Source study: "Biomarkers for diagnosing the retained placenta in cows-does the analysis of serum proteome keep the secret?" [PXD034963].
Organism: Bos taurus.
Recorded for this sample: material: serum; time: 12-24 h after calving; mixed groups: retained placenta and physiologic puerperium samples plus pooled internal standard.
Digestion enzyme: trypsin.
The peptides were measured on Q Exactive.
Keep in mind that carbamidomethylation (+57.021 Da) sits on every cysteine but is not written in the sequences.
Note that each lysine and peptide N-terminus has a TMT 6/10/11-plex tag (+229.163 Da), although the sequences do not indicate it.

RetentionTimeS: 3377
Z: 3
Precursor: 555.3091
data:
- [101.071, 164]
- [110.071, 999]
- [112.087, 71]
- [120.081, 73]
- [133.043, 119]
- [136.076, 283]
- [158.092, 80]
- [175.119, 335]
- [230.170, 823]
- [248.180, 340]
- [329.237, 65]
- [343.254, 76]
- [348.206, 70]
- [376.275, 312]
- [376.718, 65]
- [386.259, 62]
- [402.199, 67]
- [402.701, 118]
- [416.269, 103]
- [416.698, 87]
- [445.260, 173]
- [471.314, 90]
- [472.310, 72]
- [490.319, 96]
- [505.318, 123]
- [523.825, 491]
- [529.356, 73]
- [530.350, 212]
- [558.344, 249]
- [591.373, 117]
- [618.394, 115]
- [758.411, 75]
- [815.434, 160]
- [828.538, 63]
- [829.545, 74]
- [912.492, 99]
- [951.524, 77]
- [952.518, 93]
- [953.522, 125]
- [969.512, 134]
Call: TNIHGPGGGALLGDR [99%]
Modifications: only the fixed ones; Elemental formula: C68[13C]4H119N22[15N]O22; Precursor error: +3.0 ppm; Share of listed intensity explained: 50%; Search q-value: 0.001; From protein: Complement C1r subcomponent (C1R, A0A3Q1MGP1); Organism: Bos taurus; Cleavage: one end was not made by the enzyme; Order not shown by the fragments: T1-N2, G8-D14
Fragment assignments: H immonium (110.071), R-NH3 immonium (112.087), y1-NH3 (158.092), y1 (175.119), cleaved tag (230.170), b4²⁺ (348.206), b5²⁺ (376.718), b2 (445.260), a3 (530.350), b3 (558.344), y8 (758.411), y9 (815.434), y10 (912.492), y11 (969.512)